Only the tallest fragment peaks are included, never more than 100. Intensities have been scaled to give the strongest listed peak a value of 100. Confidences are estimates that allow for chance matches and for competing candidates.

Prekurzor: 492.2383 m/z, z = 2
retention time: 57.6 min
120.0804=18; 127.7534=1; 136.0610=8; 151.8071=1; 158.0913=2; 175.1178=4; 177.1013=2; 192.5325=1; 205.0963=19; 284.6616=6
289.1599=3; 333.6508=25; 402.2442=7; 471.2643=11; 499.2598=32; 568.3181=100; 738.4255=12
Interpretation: FGLPS[Phospho]LGGR
ID confidence: very high, 99%
Lower-ranked matches: none
Modified residues: phosphorylation on S5
Elemental formula: C41H67N12O14P
Calculated mass: 982.4637 Da
Mass error: -1.7 ppm
Intensity explained: 83%
Cleavages seen: 5 of 8
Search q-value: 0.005
Taxon: Homo sapiens
Labelled peaks:
* 120.08 = F immonium
* 158.09 = y1-NH3
* 175.12 = y1
* 177.10 = a2
* 205.10 = b2
* 284.66 = y6-H3PO4++
* 289.16 = y3
* 333.65 = y6++
* 402.24 = y4
* 471.26 = y5-H3PO4
* 568.32 = y6-H3PO4
* 738.43 = y8-H3PO4

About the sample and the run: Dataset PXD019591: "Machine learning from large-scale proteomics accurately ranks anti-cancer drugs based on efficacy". Material from Homo sapiens was analysed. The sample: material: cancer cell line. The protease used was trypsin. Instrument of acquisition: Q Exactive Plus.